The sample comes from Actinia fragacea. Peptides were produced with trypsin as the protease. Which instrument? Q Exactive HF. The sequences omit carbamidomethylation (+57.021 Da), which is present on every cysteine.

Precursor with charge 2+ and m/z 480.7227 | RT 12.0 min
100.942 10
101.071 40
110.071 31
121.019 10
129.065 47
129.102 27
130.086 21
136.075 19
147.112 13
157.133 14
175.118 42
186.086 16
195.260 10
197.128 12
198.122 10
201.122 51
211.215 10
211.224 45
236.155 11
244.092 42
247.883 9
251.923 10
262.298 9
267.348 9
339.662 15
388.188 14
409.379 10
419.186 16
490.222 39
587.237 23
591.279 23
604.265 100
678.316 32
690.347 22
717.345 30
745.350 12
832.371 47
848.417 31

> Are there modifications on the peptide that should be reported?
No modification to report.

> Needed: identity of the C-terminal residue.
Arginine, i.e. R.

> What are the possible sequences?
GADINAEDR, probability 99%

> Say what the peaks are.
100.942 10 unknown
101.071 40 a2+
110.071 31 unknown
121.019 10 unknown
129.065 47 b2+
129.102 27 unknown
130.086 21 unknown
136.075 19 unknown
147.112 13 unknown
157.133 14 unknown
175.118 42 y1+
186.086 16 int NA
195.260 10 unknown
197.128 12 unknown
198.122 10 unknown
201.122 51 unknown
211.215 10 unknown
211.224 45 unknown
236.155 11 unknown
244.092 42 b3+
247.883 9 unknown
251.923 10 unknown
262.298 9 unknown
267.348 9 unknown
339.662 15 unknown
388.188 14 unknown
409.379 10 unknown
419.186 16 y3+
490.222 39 y4+
587.237 23 y5-NH3+
591.279 23 unknown
604.265 100 y5+
678.316 32 unknown
690.347 22 unknown
717.345 30 y6+
745.350 12 unknown
832.371 47 y7+
848.417 31 unknown

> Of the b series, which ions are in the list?
b2 and b3.

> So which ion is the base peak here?
mz=604.265; ion=y5+; description=the last 5 residues (NAEDR), charge 1+

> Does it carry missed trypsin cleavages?
No.